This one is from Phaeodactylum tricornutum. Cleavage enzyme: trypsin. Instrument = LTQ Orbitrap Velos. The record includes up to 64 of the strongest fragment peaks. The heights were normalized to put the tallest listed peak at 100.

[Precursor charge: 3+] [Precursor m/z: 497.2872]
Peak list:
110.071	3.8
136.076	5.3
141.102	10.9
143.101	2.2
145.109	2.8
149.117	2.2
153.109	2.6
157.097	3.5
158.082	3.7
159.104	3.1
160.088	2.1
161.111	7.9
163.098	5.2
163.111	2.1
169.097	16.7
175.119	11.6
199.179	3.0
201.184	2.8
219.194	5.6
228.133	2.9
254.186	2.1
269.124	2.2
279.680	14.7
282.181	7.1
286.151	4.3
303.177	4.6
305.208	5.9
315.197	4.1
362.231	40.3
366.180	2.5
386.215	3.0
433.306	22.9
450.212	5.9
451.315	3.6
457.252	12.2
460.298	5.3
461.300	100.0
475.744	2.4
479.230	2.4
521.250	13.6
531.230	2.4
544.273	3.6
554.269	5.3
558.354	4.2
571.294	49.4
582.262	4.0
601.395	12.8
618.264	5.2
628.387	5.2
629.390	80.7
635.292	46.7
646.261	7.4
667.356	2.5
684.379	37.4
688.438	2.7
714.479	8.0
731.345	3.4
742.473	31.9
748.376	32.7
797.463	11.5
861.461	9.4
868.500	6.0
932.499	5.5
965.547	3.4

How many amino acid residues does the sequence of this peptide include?
Residues: 11.

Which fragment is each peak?
141.102,internal PA-CO
169.097,internal PA
175.119,y1+
228.133,internal IN
282.181,internal PAI
286.151,y2-NH3+
303.177,y2+
362.231,b1+
366.180,y6-NH3++
386.215,y3-CH4SO+
433.306,a2+
450.212,y3+
457.252,y4-CH4SO+
461.300,b2+
521.250,y4+
558.354,b3+
571.294,y5-CH4SO+
601.395,a4+
618.264,y5-NH3+
629.390,b4+
635.292,y5+
684.379,y6-CH4SO+
714.479,a5+
731.345,y6-NH3+
742.473,b5+
748.376,y6+
797.463,y7-CH4SO+
861.461,y7+
868.500,y8-CH4SO+
932.499,y8+
965.547,y9-CH4SO+

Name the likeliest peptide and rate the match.
(+304.21)-GVPAIINAM(+15.99)QR 99%

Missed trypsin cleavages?
No missed cleavages.

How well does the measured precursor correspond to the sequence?
Taking 497.2869 as the calculated m/z, the error equals +0.6 ppm.

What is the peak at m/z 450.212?
At m/z 450.212: y3+, corresponding to the last 3 residues (MQR), charge 1+.

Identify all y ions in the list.
y1, y2, y3, y4, y5, y6, y7 and y8.